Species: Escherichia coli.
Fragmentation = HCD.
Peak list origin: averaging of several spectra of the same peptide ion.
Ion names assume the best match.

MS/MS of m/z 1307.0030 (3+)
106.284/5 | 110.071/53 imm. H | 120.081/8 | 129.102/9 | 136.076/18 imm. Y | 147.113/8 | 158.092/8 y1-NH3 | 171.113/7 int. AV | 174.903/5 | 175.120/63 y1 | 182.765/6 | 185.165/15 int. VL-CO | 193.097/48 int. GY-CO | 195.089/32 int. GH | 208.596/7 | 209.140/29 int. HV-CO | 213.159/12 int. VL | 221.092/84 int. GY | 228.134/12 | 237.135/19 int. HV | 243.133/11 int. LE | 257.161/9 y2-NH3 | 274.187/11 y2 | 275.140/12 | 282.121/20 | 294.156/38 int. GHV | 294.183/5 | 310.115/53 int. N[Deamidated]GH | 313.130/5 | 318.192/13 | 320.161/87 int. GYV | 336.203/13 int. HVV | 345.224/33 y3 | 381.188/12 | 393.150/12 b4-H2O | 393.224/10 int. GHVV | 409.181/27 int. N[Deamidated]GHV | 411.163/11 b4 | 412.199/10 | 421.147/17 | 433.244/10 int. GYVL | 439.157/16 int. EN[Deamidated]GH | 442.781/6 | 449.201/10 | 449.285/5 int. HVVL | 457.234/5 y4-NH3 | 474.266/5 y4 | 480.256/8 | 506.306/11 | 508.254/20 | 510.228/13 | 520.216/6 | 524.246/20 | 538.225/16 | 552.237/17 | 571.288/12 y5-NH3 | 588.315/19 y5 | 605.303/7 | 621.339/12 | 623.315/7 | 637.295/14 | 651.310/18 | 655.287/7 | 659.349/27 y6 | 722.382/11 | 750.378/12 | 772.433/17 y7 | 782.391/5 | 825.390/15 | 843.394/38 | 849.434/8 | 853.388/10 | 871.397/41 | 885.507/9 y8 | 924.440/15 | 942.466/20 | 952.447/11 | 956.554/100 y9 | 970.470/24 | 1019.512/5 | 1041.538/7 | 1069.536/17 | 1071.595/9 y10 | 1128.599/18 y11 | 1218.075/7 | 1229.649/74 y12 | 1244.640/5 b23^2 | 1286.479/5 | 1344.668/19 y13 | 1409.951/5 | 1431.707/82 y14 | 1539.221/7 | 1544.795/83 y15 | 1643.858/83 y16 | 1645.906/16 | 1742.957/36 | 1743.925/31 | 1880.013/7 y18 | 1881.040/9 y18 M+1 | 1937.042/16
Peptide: Q[Gln->pyro-Glu]NANQALKLADRGYVLEN[Deamidated]GHVVLSDTGDALLANEAVR, 95%
Modifications: cyclisation to pyroglutamate on Q1 and deamidation on N18 | Chemical formula: C168H272N50O58 | Explained intensity: 65% | Backbone bonds with an ion: 18 of 36 | Protein match: High-affinity branched-chain amino acid transport ATP-binding protein LivF (livF, P22731) | Order taken from the database: Q1-N4, Q5-G19, H20-V21